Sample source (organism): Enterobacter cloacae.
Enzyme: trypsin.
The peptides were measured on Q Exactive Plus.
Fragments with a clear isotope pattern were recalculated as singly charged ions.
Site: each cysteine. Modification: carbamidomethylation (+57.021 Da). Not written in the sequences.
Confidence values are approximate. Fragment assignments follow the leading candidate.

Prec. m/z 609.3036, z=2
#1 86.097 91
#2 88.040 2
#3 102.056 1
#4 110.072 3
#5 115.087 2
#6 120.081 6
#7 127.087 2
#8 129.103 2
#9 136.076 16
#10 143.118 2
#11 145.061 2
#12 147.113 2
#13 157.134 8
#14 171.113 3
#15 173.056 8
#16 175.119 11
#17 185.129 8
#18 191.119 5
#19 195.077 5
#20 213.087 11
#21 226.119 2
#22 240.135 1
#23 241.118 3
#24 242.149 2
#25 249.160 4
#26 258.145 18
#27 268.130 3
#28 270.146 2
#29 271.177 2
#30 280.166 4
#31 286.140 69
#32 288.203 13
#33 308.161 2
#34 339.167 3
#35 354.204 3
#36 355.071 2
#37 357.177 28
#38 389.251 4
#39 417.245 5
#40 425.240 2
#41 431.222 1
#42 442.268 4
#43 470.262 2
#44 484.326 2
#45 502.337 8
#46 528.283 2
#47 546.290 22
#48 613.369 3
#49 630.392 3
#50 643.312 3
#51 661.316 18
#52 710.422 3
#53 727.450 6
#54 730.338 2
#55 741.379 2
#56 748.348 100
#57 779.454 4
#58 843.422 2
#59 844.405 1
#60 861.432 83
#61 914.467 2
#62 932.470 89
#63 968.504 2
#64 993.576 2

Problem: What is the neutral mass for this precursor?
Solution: That works out to 1216.593 Da: (m/z − 1.00728) × 2.

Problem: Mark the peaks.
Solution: 175.119 [y1], 288.203 [y2], 417.245 [y3], 546.290 [y4], 661.316 [y5], 748.348 [y6], 861.432 [y7], 431.222 [y7^2+], 932.470 [y8], 173.056 [b2], 286.140 [b3], 357.177 [b4], 470.262 [b5], 271.177 [y2-NH3], 528.283 [y4-H2O], 643.312 [y5-H2O], 730.338 [y6-H2O], 843.422 [y7-H2O], 844.405 [y7-NH3], 914.467 [y8-H2O], 268.130 [b3-H2O], 339.167 [b4-H2O], 88.040 [a1], 145.061 [a2], 258.145 [a3], 442.268 [a5], 143.118 [internal GL-CO], 157.134 [internal LA-CO], 171.113 [internal GL], 185.129 [internal LA], 242.149 [internal GLA], 86.097 [imm. L/I], 102.056 [imm. E]

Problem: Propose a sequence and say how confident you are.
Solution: DGLALSDEEIR
Match probability: 0.99

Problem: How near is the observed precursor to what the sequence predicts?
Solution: By calculation the m/z is 609.3040, which means an error of -0.7 ppm.

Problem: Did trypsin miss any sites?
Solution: No site was missed.

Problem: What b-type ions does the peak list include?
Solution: b2, b3, b4 and b5.